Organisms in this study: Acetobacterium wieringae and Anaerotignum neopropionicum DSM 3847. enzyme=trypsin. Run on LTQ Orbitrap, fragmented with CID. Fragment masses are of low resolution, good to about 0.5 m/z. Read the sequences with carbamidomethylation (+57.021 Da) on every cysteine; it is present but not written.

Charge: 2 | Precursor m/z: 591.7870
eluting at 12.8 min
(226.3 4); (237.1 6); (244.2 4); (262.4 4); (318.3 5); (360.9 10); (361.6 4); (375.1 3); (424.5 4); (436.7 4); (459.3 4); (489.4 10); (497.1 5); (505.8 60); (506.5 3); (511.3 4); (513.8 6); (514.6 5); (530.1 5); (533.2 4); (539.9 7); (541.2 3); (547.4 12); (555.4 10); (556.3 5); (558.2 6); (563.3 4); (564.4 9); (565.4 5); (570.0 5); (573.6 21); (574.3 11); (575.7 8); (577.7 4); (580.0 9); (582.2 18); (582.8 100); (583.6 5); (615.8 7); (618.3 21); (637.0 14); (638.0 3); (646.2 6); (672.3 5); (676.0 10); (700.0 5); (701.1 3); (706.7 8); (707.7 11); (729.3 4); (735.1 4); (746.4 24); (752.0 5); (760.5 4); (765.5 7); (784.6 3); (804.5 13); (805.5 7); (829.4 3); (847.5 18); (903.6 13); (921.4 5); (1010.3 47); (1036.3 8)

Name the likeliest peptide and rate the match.
ATYTQEQVDK - high, 99%

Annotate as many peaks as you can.
y2-H2O	244.2
b3-H2O	318.3
y4	489.4
y8++	505.8
y9-H2O++ or b5-H2O	547.4
p-H2O++	582.8
y5	618.3
y6-NH3	729.3
y6	746.4
b7-H2O	804.5
b7-H2O M+1	805.5
y7-H2O	829.4
y7	847.5
b8-H2O	903.6
b8	921.4
y8	1010.3

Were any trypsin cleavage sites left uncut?
No missed sites.

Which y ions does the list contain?
y4, y5, y6, y7 and y8.

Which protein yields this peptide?
Aldehyde-alcohol dehydrogenase (adhE, A0A136WFY6, Anaerotignum neopropionicum), residues 40 to 49.

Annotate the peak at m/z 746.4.
The peak at m/z 746.4 is assigned to y6, which represents the last 6 residues (QEQVDK), charge 1+.